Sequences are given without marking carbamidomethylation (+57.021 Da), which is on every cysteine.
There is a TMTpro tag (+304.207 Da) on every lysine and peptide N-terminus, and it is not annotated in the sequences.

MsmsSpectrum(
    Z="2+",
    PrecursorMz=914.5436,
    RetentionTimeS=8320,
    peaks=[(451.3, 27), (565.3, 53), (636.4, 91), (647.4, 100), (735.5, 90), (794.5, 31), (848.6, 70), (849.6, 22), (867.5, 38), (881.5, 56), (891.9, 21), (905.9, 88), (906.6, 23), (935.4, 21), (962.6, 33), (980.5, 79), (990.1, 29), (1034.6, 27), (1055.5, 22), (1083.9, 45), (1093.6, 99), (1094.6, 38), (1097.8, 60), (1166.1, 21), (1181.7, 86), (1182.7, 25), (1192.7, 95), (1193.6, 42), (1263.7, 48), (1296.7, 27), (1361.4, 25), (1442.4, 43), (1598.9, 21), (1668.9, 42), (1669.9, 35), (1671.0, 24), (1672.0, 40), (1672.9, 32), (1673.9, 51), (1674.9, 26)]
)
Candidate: NLDFSVIVANK - 99%
Mods: only the fixed ones; Monoisotopic mass: 1827.0751 Da; Bond coverage: 9 of 10; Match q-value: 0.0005; Observed mass: 1827.073 Da
Fragment assignments: [(451.3, "y1"), (565.3, "y2"), (636.4, "y3"), (647.4, "b3"), (735.5, "y4"), (794.5, "b4"), (848.6, "y5"), (849.6, "y5 iso1"), (881.5, "b5"), (905.9, "p-H2O 2+"), (980.5, "b6"), (1034.6, "y7"), (1093.6, "b7"), (1094.6, "b7 iso1"), (1181.7, "y8"), (1182.7, "y8 iso1"), (1192.7, "b8"), (1193.6, "b8 iso1"), (1263.7, "b9"), (1296.7, "y9")]

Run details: The sample is from Homo sapiens. The sample: strain: HEK293A; material: cells; extract: streptavidin pulldown of biotinylated proteins; multiplexed conditions: Galphaq(Q209L)-TurboID, Galphaq(wild type)-TurboID, TurboID-CaaX control. The peptides come from proteins digested with trypsin. Mass spectrometer Orbitrap Fusion, fragmentation CID. The fragment scans are low resolution (about ±0.5 m/z).